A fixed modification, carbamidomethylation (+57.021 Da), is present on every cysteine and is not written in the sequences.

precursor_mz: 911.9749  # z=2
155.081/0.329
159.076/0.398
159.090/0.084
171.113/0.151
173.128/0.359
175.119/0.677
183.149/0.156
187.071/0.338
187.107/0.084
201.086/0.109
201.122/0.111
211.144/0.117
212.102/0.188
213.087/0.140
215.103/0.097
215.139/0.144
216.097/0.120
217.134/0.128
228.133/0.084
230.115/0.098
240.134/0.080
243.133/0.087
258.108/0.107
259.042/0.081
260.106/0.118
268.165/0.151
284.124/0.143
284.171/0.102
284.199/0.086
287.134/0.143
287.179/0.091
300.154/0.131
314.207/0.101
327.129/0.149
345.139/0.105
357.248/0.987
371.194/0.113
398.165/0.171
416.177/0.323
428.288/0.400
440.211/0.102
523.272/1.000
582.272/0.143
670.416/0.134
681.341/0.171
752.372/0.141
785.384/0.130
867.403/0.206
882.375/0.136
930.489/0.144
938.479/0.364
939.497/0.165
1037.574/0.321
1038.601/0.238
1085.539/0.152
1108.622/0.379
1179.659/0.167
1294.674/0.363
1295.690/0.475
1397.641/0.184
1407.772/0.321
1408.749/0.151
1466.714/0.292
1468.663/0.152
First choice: ASAGELDAAVMHELAPLK (firm, 99%)
Modified residues: none | Bond coverage: 11 of 17 | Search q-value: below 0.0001 | Source protein: DNA repair protein RecN (recN, Q5LU51) | Residues: 368-385 | Measured neutral mass: 1821.935 Da | Residues whose order the peaks leave open: A1-S2, V10-H12, E13-L14, P16-K18
Peak identities:
  357.25 y3
  428.29 y4
  670.42 y6
  1037.57 y9
  1108.62 y10
  1179.66 y11
  1294.67 y12
  1407.77 y13
  159.08 b2
  230.12 b3
  287.13 b4
  416.18 b5
  1466.71 b15
  212.10 b3-H2O
  398.17 b5-H2O
  216.10 internal-SAG
  258.11 internal-AGE
  300.15 internal-GEL
  345.14 internal-SAGE
  371.19 internal-AGEL

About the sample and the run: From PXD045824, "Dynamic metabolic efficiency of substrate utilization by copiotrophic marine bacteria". Organisms in this study: Alteromonas macleodii and Ruegeria pomeroyi DSS-3. Enzymatic digestion was performed using trypsin. Measurements were performed with Orbitrap Fusion as the instrument.